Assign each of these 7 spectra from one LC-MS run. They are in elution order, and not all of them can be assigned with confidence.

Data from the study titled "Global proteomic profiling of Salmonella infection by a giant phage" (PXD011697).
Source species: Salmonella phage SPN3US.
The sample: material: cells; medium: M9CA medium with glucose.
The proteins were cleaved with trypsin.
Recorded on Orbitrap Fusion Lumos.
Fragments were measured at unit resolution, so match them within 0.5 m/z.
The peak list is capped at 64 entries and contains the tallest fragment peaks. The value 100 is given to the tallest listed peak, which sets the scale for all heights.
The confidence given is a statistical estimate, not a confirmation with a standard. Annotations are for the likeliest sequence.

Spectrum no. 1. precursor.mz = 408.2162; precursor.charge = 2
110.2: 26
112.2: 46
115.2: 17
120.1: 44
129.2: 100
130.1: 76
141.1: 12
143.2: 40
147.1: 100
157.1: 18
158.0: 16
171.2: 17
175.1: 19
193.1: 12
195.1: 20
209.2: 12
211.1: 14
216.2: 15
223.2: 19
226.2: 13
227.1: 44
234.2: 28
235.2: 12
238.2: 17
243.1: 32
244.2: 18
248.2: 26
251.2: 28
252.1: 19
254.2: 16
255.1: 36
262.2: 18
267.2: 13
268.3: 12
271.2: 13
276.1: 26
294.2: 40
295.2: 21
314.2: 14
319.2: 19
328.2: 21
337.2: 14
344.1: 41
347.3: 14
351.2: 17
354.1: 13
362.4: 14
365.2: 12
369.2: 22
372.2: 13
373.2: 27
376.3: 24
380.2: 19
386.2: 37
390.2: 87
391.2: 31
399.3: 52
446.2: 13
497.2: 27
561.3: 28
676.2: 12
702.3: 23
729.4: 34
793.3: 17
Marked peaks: 112.2: a1, 129.2: y1-H2O, 147.1: y1, 227.1: a2, 248.2: y2, 255.1: b2, 319.2: y3, 351.2: b3-H2O, 369.2: b3, 399.3: precursor-H2O²⁺, 497.2: b4, 561.3: y5, 676.2: y6
Ranking:
- (+26)-LDNQATK: very likely
Bond coverage: 6 of 6; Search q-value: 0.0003; Observed mass: 814.418 Da

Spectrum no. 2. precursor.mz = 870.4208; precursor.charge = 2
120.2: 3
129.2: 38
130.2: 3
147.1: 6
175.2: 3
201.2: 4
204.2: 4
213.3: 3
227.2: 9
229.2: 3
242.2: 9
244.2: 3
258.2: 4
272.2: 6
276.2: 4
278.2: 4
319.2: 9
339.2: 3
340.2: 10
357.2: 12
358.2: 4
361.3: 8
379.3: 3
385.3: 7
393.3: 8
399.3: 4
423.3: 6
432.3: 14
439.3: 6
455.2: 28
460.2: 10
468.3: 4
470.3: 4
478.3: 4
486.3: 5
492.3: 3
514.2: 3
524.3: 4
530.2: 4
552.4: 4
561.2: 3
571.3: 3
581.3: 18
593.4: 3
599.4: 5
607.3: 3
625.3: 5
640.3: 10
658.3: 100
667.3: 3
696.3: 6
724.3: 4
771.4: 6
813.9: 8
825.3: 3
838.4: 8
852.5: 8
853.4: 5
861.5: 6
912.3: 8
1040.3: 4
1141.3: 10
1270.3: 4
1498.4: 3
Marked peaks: 120.2: imm. F, 129.2: y1-H2O, 147.1: y1, 242.2: b2, 258.2: y2-H2O, 276.2: y2, 339.2: b3-H2O, 340.2: b3-NH3, 357.2: b3, 358.2: b3+i, 423.3: y3, 470.3: b4, 524.3: y4, 581.3: y5 or b5-H2O, 599.4: b5, 696.3: y6, 813.9: y14²⁺, 825.3: y7, 861.5: precursor-H2O²⁺, 912.3: y8, 1141.3: y10
Ranking:
- LKDLETQSQ(deam)DGTFEK: near certain
Bond coverage: 12 of 14; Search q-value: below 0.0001; Observed mass: 1738.827 Da

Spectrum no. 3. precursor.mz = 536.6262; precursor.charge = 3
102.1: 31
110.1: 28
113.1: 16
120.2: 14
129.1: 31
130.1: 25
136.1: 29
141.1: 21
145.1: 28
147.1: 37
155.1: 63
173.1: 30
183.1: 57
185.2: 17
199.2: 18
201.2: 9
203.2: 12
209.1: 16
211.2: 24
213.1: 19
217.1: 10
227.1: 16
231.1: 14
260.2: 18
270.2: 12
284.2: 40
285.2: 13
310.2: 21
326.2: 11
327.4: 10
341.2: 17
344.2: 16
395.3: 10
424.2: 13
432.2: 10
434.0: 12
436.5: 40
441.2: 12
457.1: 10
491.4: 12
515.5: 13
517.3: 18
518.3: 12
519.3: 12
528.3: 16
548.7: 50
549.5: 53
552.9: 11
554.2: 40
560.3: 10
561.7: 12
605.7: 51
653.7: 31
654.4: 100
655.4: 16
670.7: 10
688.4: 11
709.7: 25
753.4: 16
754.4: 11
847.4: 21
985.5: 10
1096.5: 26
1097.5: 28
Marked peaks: 110.1: imm. H, 129.1: y1-H2O, 145.1: a2, 147.1: y1, 155.1: b2-H2O, 173.1: b2, 260.2: y2, 341.2: y3-H2O, 434.0: y8²⁺, 436.5: y12³⁺, 491.4: y9²⁺, 517.3: y5, 548.7: y10²⁺, 605.7: y11²⁺, 653.7: y12²⁺, 654.4: y6, 655.4: y6+i, 753.4: y7, 1096.5: y10
Ranking:
- ATEPLN(deam)DIVHASVLK: near certain
Bond coverage: 11 of 14; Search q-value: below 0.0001; Observed mass: 1606.857 Da

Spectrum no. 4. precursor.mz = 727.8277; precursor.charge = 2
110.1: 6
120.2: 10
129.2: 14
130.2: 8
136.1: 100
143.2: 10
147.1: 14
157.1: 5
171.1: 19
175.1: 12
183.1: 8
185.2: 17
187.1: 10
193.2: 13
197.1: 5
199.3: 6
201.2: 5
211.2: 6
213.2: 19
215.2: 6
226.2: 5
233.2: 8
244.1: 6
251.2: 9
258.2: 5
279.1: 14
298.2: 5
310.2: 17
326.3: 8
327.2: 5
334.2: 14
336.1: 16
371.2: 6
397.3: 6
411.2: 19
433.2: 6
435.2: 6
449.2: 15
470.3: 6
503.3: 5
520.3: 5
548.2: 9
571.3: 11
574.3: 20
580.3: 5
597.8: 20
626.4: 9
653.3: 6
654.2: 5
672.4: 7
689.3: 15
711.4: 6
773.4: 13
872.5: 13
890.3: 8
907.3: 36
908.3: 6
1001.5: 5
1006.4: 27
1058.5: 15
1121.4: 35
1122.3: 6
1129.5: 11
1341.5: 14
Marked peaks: 136.1: imm. Y, 143.2: a2, 147.1: y1, 171.1: b2, 310.2: y2, 334.2: b3, 336.1: y5-H2O²⁺, 411.2: y3, 449.2: b4, 520.3: a5, 548.2: b5, 574.3: y4, 672.4: y5-NH3, 689.3: y5, 890.3: y6-NH3, 907.3: y6, 908.3: y6+i, 1006.4: y7, 1121.4: y8, 1122.3: y8+i, 1341.5: y10
Ranking:
- LGYDVW(diox)DYTYK: very likely
Bond coverage: 10 of 10; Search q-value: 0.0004; Species: Salmonella phage; Observed mass: 1453.641 Da

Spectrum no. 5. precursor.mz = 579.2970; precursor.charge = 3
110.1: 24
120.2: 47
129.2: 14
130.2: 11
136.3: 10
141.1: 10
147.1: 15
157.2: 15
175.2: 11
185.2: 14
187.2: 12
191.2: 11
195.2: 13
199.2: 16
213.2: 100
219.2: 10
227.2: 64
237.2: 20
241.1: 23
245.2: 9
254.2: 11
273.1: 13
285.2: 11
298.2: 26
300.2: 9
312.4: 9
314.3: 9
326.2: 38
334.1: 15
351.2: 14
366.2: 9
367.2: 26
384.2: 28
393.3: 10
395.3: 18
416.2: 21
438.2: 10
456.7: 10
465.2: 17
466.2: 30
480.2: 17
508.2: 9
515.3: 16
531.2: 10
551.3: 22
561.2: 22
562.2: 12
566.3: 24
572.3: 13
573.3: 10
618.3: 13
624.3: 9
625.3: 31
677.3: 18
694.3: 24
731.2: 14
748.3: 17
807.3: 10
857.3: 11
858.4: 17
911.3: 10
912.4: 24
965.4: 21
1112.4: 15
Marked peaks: 110.1: imm. H, 120.2: imm. F, 147.1: y1, 213.2: a2, 241.1: b2, 334.1: y3-NH3, 351.2: y3, 465.2: y4, 566.3: y5, 624.3: b5, 625.3: y11²⁺, 677.3: y6-NH3, 694.3: y6, 748.3: y13²⁺, 807.3: y7, 858.4: b7, 965.4: y9
Ranking:
- (+26)-DVFVHFSAIQTNGFK: very likely
Bond coverage: 11 of 14; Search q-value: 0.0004; Observed mass: 1734.869 Da

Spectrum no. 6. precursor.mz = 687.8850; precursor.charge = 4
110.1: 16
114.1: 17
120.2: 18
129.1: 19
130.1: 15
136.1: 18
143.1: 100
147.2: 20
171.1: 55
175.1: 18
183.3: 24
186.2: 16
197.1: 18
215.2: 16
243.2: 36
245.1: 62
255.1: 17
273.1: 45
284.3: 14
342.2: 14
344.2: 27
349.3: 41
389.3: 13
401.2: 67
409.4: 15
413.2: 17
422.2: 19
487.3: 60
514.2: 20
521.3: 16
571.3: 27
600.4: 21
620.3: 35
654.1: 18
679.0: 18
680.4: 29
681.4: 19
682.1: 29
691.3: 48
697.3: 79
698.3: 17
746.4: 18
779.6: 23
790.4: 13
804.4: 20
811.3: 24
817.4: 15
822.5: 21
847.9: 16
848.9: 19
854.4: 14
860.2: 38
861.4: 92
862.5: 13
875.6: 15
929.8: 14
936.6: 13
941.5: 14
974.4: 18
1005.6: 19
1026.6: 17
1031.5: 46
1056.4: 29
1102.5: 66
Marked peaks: 110.1: imm. H, 136.1: imm. Y, 143.1: a2, 171.1: b2, 175.1: y1, 284.3: b3, 349.3: y6²⁺, 413.2: b4, 487.3: y4, 600.4: y5, 680.4: y6-NH3, 697.3: y6, 698.3: y6+i, 811.3: y7, 860.2: y24³⁺, 875.6: b17²⁺, 1005.6: y18²⁺, 1026.6: b20²⁺, 1056.4: y10
Ranking:
- AVLEVAGVHNVLAK(cam)AYGSTNPINVVR: toss-up
- AVLEVAGVH(cam)NVLAKAYGSTNPINVVR: long shot
Observed mass: 2747.511 Da

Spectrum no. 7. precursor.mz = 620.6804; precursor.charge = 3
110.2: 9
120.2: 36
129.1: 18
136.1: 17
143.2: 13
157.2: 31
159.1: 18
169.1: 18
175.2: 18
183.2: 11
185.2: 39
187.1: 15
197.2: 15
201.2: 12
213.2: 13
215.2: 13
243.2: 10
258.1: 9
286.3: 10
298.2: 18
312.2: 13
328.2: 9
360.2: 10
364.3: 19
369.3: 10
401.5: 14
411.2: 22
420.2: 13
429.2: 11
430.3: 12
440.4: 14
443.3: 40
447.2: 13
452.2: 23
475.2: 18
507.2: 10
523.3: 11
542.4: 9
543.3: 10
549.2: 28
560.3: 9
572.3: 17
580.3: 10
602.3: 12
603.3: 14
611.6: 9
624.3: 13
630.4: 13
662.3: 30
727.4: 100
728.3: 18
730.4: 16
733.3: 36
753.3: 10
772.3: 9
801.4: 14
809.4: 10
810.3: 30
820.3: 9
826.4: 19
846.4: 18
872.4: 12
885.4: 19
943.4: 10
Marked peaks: 120.2: imm. F, 136.1: imm. Y, 157.2: y1-H2O, 169.1: a2, 175.2: y1, 197.2: b2, 312.2: b3, 430.3: y4, 475.2: b4, 543.3: y5, 572.3: b5, 630.4: y6, 727.4: y7, 728.3: y7+i, 820.3: b7, 826.4: y8
Ranking:
- (+26)-VADYPFTTLVPSLGVVR: very likely
Bond coverage: 11 of 16; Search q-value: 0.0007; Observed mass: 1859.019 Da